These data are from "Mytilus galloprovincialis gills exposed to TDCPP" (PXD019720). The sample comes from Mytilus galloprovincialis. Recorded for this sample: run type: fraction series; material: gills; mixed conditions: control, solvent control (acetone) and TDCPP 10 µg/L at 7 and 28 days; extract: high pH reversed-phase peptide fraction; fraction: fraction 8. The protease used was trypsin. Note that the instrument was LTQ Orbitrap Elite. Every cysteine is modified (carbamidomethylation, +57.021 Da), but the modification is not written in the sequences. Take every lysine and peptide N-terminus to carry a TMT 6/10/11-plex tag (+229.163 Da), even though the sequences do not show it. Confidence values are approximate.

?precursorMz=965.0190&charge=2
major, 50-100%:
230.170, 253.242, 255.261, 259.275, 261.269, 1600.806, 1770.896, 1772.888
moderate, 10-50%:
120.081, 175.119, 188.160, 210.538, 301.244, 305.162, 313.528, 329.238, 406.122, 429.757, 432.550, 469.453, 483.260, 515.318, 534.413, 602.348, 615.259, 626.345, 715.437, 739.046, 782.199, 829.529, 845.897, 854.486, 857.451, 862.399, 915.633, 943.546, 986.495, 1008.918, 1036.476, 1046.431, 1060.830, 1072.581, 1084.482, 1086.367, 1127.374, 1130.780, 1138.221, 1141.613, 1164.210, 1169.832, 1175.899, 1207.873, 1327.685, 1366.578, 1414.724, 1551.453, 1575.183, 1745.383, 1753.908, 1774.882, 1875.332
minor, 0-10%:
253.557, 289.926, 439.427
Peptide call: VWSILDESTLSFFR (firm)
Modified residues: only the fixed ones | Formula: C88[13C]4H138N19[15N]O25 | Monoisotopic mass: 1928.0247 Da | Precursor error: -0.6 ppm | Share of listed intensity explained: 38% | Cleavages seen: 7 of 13 | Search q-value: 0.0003 | Species: Mytilus galloprovincialis | Stretches of unproven order: L5-D6, S8-F13
Explained peaks:
  175.119 y(1)
  857.451 y(7)
  986.495 y(8)
  1327.685 y(11)
  1414.724 y(12)
  1600.806 y(13)
  329.238 b(1)
  515.318 b(2)
  602.348 b(3)
  715.437 b(4)
  943.546 b(6)
  1072.581 b(7)
  305.162 y(2)-NH3
  1084.482 y(9)-NH3
  1141.613 b(8)-H2O
  301.244 a(1)
  120.081 Imm-F
  230.170 intact tag